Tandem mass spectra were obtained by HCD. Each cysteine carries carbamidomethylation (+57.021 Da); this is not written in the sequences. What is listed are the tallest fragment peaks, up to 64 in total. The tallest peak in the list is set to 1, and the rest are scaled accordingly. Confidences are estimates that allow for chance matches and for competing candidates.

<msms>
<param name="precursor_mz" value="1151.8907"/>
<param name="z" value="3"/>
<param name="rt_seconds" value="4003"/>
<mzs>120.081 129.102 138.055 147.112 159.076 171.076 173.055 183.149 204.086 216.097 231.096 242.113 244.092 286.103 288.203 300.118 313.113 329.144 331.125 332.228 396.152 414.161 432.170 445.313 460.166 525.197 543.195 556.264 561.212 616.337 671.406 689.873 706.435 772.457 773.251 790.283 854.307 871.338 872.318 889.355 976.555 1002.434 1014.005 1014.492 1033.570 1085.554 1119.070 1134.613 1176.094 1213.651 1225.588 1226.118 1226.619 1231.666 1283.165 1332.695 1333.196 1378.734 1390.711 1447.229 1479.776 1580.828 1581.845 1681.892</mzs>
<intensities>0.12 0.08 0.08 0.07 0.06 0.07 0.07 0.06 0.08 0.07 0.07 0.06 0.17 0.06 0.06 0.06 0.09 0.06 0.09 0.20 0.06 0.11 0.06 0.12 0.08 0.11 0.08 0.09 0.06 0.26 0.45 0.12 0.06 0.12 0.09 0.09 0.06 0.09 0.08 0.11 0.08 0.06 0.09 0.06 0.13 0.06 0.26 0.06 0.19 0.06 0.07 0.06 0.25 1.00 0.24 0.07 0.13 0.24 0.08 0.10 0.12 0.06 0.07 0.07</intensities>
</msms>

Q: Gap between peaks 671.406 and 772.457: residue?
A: They sit 101.051 apart, and that matches threonine (T) (residue mass 101.048).

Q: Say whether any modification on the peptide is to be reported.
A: No modification to report.

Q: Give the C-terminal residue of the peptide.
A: Lysine, K.

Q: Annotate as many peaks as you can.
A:
  1231.67 y12
  671.41 y6
  616.34 y12^2+
  1119.07 y21^2+
  1226.62 y23^2+
  1283.17 y24^2+
  1378.73 y13
  332.23 y3
  1176.09 y22^2+
  244.09 b3
  1333.20 y25^2+ isotope
  1033.57 y10
  772.46 y7
  445.31 y4
  689.87 y13^2+
  1479.78 y14
  120.08 imm F
  414.16 b5-H2O
  889.36 b9
  1447.23 y27^2+
  1014.01 y19^2+
  556.26 int(PISEE)
  331.13 b4
  790.28 b8
  871.34 b9-H2O
  313.11 b4-H2O
  773.25 b8-NH3
  460.17 int(TEND)
  129.10 y1-H2O
  976.56 y9
  543.20 b6-H2O
  872.32 b9-NH3
  1332.70 y25^2+
  1681.89 y16
  231.10 int(TE)
  173.06 b2
  147.11 y1
  216.10 a3
  1134.61 y11
  1580.83 y15
  1213.65 y12-H2O
  159.08 int(AS)
  432.17 b5
  1002.43 b10
  561.21 b6
  329.14 int(NDV)

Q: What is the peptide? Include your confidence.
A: GDASTENDVLTNPISEETTTFPTGGFTPEIGKK
Confidence: 99%

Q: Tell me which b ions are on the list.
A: b2, b3, b4, b5, b6, b8, b9 and b10.

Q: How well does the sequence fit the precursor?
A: The calculated m/z equals 1151.8896; accordingly, the error equals +0.9 ppm.